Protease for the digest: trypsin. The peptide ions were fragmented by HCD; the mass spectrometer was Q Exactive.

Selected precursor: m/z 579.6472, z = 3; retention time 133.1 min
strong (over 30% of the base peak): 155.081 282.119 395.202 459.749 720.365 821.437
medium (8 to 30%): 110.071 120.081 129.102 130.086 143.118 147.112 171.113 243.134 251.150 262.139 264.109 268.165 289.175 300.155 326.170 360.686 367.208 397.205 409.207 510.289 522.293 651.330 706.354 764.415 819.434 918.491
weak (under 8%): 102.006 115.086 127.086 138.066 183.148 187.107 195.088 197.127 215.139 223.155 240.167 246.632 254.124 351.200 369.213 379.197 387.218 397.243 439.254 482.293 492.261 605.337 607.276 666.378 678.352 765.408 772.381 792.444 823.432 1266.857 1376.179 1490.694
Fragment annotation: 282.119: b3, 395.202: b4, 459.749: y8 2+, 821.437: y7, 155.081: internal PG, 720.365: b7, 397.205: internal PGLE, 918.491: y8, 110.071: immonium H, 262.139: y2, 147.112: y1, 367.208: a4, 409.207: y3, 522.293: y4, 268.165: internal PGL, 819.434: b8, 510.289: internal PGLEI, 129.102: y1-H2O, 300.155: internal GLE, 326.170: y5 2+, 360.686: b7 2+, 120.081: immonium F, 264.109: b3-H2O, 251.150: internal HI, 171.113: internal GL, 651.330: y5, 764.415: y6, 130.086: y1-NH3, 243.134: internal LE, 143.118: internal GL-CO, 223.155: internal HI-CO, 605.337: b6, 127.086: internal PG-CO, 195.088: internal GH, 215.139: internal LE-CO, 246.632: b5 2+, 439.254: internal IPLD, 254.124: a3, 197.127: internal VP
Putative peptide: SGHIPLDVPGLEIFDK [99%]
Formula: C80H125N19O24 | Calculated mass: 1735.9145 Da | Share of listed intensity explained: 84% | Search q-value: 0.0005